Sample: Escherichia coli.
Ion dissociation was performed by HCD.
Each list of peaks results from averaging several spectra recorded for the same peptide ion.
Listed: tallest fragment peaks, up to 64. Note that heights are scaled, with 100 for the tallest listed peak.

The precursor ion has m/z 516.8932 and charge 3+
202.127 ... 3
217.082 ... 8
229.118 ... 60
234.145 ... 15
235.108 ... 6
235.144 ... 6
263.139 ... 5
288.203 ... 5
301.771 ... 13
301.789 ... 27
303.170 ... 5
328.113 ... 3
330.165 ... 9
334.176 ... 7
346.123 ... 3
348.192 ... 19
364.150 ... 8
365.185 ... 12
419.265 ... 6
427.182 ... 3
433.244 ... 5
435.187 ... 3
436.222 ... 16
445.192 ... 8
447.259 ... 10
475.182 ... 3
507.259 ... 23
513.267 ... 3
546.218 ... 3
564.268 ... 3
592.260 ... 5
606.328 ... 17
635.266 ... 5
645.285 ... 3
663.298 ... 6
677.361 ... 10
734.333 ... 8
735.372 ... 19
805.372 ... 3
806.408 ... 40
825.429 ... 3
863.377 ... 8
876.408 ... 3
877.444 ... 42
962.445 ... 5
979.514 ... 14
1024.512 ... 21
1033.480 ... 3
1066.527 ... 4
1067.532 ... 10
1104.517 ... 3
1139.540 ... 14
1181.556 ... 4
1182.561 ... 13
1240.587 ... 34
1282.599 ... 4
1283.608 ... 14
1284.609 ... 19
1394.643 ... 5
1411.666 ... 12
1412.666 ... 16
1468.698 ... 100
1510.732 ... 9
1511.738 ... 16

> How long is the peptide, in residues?
Residue count: 14.

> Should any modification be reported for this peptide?
Yes. Mods: phosphorylation on T3.

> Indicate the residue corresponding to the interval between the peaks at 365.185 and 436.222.
Gap 71.037: alanine (A), residue mass 71.037.

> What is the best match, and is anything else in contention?
1. VET[+79.9663]DFAAEVAAMSK (prob. 99%)

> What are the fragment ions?
b2+ at 229.12, y2+ at 234.15, y2+ iso1 at 235.14, y3+ at 365.19, b4-H3PO4+ at 427.18, y4+ at 436.22, y5+ at 507.26, y6+ at 606.33, b6-H3PO4+ at 645.29, y7+ at 735.37, y8+ at 806.41, y9+ at 877.44, y10+ at 1024.51, y11+ at 1139.54